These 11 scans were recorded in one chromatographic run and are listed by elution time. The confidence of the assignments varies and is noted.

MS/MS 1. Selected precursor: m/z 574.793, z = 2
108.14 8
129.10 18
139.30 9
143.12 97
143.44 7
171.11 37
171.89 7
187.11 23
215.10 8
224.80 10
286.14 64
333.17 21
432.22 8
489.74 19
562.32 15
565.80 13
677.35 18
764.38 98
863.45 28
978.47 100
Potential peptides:
1. GIDVSDTKGEK [secure, 99%]
Peak labels:
108.14 8 unassigned
129.10 18 y1-H2O
139.30 9 unassigned
143.12 97 a2
143.44 7 unassigned
171.11 37 b2
171.89 7 unassigned
187.11 23 internal VS
215.10 8 internal DV
224.80 10 unassigned
286.14 64 b3
333.17 21 y3
432.22 8 y8²⁺
489.74 19 y9²⁺
562.32 15 y5
565.80 13 parent-H2O²⁺
677.35 18 y6
764.38 98 y7
863.45 28 y8
978.47 100 y9

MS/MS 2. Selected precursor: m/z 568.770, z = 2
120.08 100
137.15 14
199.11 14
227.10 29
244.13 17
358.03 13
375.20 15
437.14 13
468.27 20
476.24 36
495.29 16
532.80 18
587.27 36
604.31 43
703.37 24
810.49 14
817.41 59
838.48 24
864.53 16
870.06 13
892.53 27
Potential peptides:
1. DGFNVQTGGNK [secure, 99%]
Peak labels:
120.08 100 Imm-F
137.15 14 unassigned
199.11 14 unassigned
227.10 29 unassigned
244.13 17 y2-NH3
358.03 13 unassigned
375.20 15 y4
437.14 13 unassigned
468.27 20 unassigned
476.24 36 y5
495.29 16 unassigned
532.80 18 unassigned
587.27 36 y6-NH3
604.31 43 y6
703.37 24 y7
810.49 14 unassigned
817.41 59 y8
838.48 24 unassigned
864.53 16 unassigned
870.06 13 unassigned
892.53 27 unassigned

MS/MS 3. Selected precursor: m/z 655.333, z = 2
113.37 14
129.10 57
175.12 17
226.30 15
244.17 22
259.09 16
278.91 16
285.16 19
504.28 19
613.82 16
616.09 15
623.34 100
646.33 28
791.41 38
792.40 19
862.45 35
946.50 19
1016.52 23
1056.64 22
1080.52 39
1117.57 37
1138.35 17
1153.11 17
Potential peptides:
1. KTAM[Oxidation]AGVMSEIR [probable, 90%]
Peak labels:
113.37 14 unassigned
129.10 57 unassigned
175.12 17 y1
226.30 15 unassigned
244.17 22 unassigned
259.09 16 unassigned
278.91 16 unassigned
285.16 19 unassigned
504.28 19 y4
613.82 16 unassigned
616.09 15 unassigned
623.34 100 parent-CH4SO²⁺
646.33 28 parent-H2O²⁺
791.41 38 y7
792.40 19 unassigned
862.45 35 y8
946.50 19 unassigned
1016.52 23 y10-CH4SO
1056.64 22 unassigned
1080.52 39 y10
1117.57 37 y11-CH4SO
1138.35 17 unassigned
1153.11 17 unassigned

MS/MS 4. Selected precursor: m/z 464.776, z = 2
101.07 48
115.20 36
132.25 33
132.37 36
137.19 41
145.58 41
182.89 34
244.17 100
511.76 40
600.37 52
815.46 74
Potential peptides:
1. LSQGLSVPK [probable, 90%]
Peak labels:
101.07 48 Imm-Q
115.20 36 unassigned
132.25 33 unassigned
132.37 36 unassigned
137.19 41 unassigned
145.58 41 unassigned
182.89 34 unassigned
244.17 100 y2
511.76 40 unassigned
600.37 52 y6
815.46 74 y8

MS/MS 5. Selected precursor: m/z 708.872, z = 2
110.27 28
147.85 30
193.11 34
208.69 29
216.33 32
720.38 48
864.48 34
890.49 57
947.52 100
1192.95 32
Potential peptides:
1. SDGPIGGITVTANSK [uncertain, 60%]
Peak labels:
110.27 28 unassigned
147.85 30 unassigned
193.11 34 unassigned
208.69 29 unassigned
216.33 32 unassigned
720.38 48 y7
864.48 34 unassigned
890.49 57 y9
947.52 100 y10
1192.95 32 unassigned

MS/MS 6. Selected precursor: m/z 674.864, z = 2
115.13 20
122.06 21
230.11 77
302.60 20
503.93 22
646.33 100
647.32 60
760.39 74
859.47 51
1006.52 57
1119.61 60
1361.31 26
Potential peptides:
1. TQLFVITDNAAR [probable, 90%]
Peak labels:
115.13 20 unassigned
122.06 21 unassigned
230.11 77 b2
302.60 20 unassigned
503.93 22 unassigned
646.33 100 unassigned
647.32 60 y6
760.39 74 y7
859.47 51 y8
1006.52 57 y9
1119.61 60 y10
1361.31 26 unassigned

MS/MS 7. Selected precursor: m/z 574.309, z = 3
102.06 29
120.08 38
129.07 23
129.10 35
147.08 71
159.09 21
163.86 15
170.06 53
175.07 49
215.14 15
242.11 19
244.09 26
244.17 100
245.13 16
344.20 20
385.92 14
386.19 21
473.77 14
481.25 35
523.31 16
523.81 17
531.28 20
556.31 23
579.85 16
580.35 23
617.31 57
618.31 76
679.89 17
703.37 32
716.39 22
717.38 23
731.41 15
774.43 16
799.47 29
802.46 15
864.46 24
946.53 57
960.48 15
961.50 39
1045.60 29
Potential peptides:
1. SSSTAELVFNDVKVPK [probable, 90%]
Peak labels:
102.06 29 Imm-E
120.08 38 Imm-F
129.07 23 unassigned
129.10 35 y1-H2O
147.08 71 a2
159.09 21 unassigned
163.86 15 unassigned
170.06 53 unassigned
175.07 49 b2
215.14 15 unassigned
242.11 19 unassigned
244.09 26 b3-H2O
244.17 100 y2
245.13 16 unassigned
344.20 20 unassigned
385.92 14 unassigned
386.19 21 unassigned
473.77 14 y8²⁺
481.25 35 unassigned
523.31 16 unassigned
523.81 17 unassigned
531.28 20 unassigned
556.31 23 unassigned
579.85 16 y10²⁺
580.35 23 unassigned
617.31 57 unassigned
618.31 76 unassigned
679.89 17 y12²⁺
703.37 32 unassigned
716.39 22 unassigned
717.38 23 unassigned
731.41 15 unassigned
774.43 16 unassigned
799.47 29 y7
802.46 15 unassigned
864.46 24 unassigned
946.53 57 y8
960.48 15 unassigned
961.50 39 unassigned
1045.60 29 y9

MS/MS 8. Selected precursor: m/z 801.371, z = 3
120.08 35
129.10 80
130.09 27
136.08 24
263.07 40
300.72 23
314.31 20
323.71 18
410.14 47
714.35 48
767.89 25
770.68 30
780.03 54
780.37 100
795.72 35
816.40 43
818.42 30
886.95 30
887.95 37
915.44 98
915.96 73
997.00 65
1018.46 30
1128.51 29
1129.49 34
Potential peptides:
1. M[Oxidation]DFYGHEELVFARDEETGLK [probable, 90%]
Peak labels:
120.08 35 Imm-F
129.10 80 y1-H2O
130.09 27 y1-NH3
136.08 24 Imm-Y
263.07 40 b2
300.72 23 unassigned
314.31 20 unassigned
323.71 18 unassigned
410.14 47 b3
714.35 48 unassigned
767.89 25 unassigned
770.68 30 unassigned
780.03 54 unassigned
780.37 100 unassigned
795.72 35 unassigned
816.40 43 unassigned
818.42 30 y14²⁺
886.95 30 y15²⁺
887.95 37 unassigned
915.44 98 y16²⁺
915.96 73 unassigned
997.00 65 y17²⁺
1018.46 30 unassigned
1128.51 29 b19²⁺
1129.49 34 unassigned

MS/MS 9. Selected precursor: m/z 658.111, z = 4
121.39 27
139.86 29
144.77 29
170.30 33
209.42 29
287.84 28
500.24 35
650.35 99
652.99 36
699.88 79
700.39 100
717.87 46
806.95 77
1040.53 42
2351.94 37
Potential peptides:
1. LFKDGEVVETLVGLRPESELRDK [uncertain, 60%]
Peak labels:
121.39 27 unassigned
139.86 29 unassigned
144.77 29 unassigned
170.30 33 unassigned
209.42 29 unassigned
287.84 28 unassigned
500.24 35 unassigned
650.35 99 y11²⁺
652.99 36 unassigned
699.88 79 y12²⁺
700.39 100 y12²⁺ iso1
717.87 46 unassigned
806.95 77 y14²⁺
1040.53 42 unassigned
2351.94 37 unassigned

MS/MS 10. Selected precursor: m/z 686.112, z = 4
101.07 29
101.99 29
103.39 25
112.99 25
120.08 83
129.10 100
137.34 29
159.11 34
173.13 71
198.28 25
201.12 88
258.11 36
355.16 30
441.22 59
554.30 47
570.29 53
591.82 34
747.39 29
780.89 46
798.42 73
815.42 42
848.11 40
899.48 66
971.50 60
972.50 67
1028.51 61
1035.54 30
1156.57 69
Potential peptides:
1. LSVGDTVKPGQVFGTVQETLMIEHR [probable, 90%]
Peak labels:
101.07 29 Imm-Q
101.99 29 unassigned
103.39 25 unassigned
112.99 25 unassigned
120.08 83 Imm-F
129.10 100 unassigned
137.34 29 unassigned
159.11 34 unassigned
173.13 71 a2
198.28 25 unassigned
201.12 88 b2
258.11 36 internal QE
355.16 30 unassigned
441.22 59 y3
554.30 47 y4
570.29 53 y9-NH3²⁺
591.82 34 unassigned
747.39 29 unassigned
780.89 46 y13²⁺
798.42 73 y6
815.42 42 unassigned
848.11 40 unassigned
899.48 66 y7
971.50 60 y17²⁺
972.50 67 b19²⁺
1028.51 61 y8
1035.54 30 y18²⁺
1156.57 69 y9

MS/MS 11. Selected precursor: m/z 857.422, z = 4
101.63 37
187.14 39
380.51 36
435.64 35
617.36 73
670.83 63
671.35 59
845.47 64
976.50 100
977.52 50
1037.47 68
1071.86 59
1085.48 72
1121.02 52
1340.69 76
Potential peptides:
1. ITGM[Oxidation]TGHQENPGSGFDLKGEPAPIMDIETIVR [uncertain, 55%]
Peak labels:
101.63 37 unassigned
187.14 39 a2
380.51 36 unassigned
435.64 35 unassigned
617.36 73 y5
670.83 63 unassigned
671.35 59 unassigned
845.47 64 y7
976.50 100 y8
977.52 50 unassigned
1037.47 68 unassigned
1071.86 59 unassigned
1085.48 72 b10
1121.02 52 b22²⁺
1340.69 76 unassigned

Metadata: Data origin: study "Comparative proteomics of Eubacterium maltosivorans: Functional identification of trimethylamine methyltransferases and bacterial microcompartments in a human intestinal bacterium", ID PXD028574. This one is from Eubacterium maltosivorans. Sample conditions: material: cells; medium: basal medium with 2.5 g/L peptone and 2.5 g/L yeast extract; treatment: carnitine; dose: 20 mM; time: late exponential phase. The protease here was trypsin. Spectra from Orbitrap Exploris 480, fragmentation method HCD.